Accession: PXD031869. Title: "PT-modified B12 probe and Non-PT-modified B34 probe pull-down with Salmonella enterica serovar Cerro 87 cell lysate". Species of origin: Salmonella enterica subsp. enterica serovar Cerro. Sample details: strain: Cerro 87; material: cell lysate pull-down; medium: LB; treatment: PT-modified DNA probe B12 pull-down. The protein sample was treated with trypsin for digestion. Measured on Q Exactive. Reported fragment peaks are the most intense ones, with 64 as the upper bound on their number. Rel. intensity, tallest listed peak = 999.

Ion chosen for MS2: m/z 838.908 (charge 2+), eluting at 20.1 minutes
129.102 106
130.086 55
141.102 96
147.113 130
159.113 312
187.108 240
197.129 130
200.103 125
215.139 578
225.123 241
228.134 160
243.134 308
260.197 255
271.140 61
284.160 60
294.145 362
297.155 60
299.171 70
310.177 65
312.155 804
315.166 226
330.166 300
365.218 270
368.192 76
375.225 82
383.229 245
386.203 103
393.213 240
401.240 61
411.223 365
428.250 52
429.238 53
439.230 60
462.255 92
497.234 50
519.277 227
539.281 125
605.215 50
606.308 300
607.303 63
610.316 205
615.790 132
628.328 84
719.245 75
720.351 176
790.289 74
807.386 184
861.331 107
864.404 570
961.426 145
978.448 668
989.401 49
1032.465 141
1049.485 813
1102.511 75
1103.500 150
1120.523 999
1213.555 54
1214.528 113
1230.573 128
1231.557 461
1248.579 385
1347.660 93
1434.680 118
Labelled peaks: {"y1 +K": 147.113, "y2 +L": 260.197, "y3 +D": 375.225, "y4 +S": 462.255, "y5 +G": 519.277, "y6 +S": 606.308, "y7 +N": 720.351, "y8 +S": 807.386, "y9 +G": 864.404, "y10 +N": 978.448, "y11 +A": 1049.485, "y12 +A": 1120.523, "y13 +Q": 1248.579, "y14 +V": 1347.660, "y15 +S": 1434.680, "b2 +EL": 243.134, "b3 +S": 330.166, "b4 +V": 429.238, "b6 +QA": 628.328, "y1-H2O": 129.102, "y1-NH3": 130.086, "y10-NH3": 961.426, "y11-NH3": 1032.465, "y12-H2O": 1102.511, "y12-NH3": 1103.500, "y13-H2O": 1230.573, "y13-NH3": 1231.557, "y13-H2O(2+)": 615.790, "b2-H2O": 225.123, "b3-H2O": 312.155, "b4-H2O": 411.223, "b5-H2O": 539.281, "b6-H2O": 610.316, "a2": 215.139, "a4": 401.240, "int(SV-CO)": 159.113, "int(SV)": 187.108, "int(QA)": 200.103, "int(VQ)": 228.134, "int(QAA)": 271.140, "int(SVQ-H2O)": 297.155, "int(VQA)": 299.171, "int(SVQ)": 315.166, "int(SVQA)": 386.203, "int(LSVQ)": 428.250}
Likeliest peptide: ELSVQAANGSNSGSDLK (very strong, 99%)
Modifications: none
Calculated mass: 1675.8013 Da
Share of listed intensity explained: 83%
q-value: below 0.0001
Order not shown by the fragments: E1-L2